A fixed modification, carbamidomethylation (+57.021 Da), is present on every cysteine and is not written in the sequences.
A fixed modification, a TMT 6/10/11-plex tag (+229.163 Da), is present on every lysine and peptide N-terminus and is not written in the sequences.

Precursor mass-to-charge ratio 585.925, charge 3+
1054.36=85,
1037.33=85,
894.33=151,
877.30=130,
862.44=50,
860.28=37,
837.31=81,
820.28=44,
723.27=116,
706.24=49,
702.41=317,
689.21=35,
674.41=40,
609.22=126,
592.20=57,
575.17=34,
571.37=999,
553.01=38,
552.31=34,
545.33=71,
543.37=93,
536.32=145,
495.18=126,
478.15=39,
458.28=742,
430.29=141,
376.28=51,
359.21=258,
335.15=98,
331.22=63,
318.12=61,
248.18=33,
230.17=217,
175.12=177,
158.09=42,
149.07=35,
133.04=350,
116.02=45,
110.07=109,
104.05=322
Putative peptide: EVLMCGNNNCCR
Chance of being right: 99%
PTMs: only the fixed ones | Chemical formula: C64[13C]4H115N22[15N]O23S4 | Bond coverage: 11 of 11 | Protein match: DNA (cytosine-5)-methyltransferase 3A (Dnmt3a, Q1LZ53) | Organism: Rattus norvegicus | Neutral mass: 1754.753 Da | Order not fixed by the main ion series: none
Ions assigned:
1054.36=85 y8,
1037.33=85 y8-NH3,
894.33=151 y7,
877.30=130 y7-NH3,
862.44=50 b5,
860.28=37 none,
837.31=81 y6,
820.28=44 y6-NH3,
723.27=116 y5,
706.24=49 y5-NH3,
702.41=317 b4,
689.21=35 none,
674.41=40 a4,
609.22=126 y4,
592.20=57 y4-NH3,
575.17=34 none,
571.37=999 b3,
553.01=38 none,
552.31=34 none,
545.33=71 none,
543.37=93 a3,
536.32=145 none,
495.18=126 y3,
478.15=39 y3-NH3,
458.28=742 b2,
430.29=141 a2,
376.28=51 none,
359.21=258 b1,
335.15=98 y2,
331.22=63 a1,
318.12=61 y2-NH3,
248.18=33 none,
230.17=217 whole tag,
175.12=177 y1,
158.09=42 y1-NH3,
149.07=35 none,
133.04=350 Imm-C(cam),
116.02=45 none,
110.07=109 none,
104.05=322 Imm-M

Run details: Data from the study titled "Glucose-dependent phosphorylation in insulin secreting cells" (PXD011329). The sample was obtained from Rattus norvegicus. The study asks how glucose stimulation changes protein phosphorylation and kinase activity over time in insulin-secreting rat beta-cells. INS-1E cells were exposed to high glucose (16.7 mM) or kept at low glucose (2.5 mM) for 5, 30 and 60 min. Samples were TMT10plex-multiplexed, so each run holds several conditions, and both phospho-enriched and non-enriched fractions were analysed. Conditions of this sample: strain: INS-1E; material: cell lysate; medium: Krebs-Ringer bicarbonate HEPES buffer; extract: TiO2 phosphopeptide-enriched; multiplexed conditions: high glucose 16.7 mM and low glucose 2.5 mM at 5, 30 and 60 min. Cleavage enzyme: trypsin. The instrument used was LTQ Orbitrap Elite.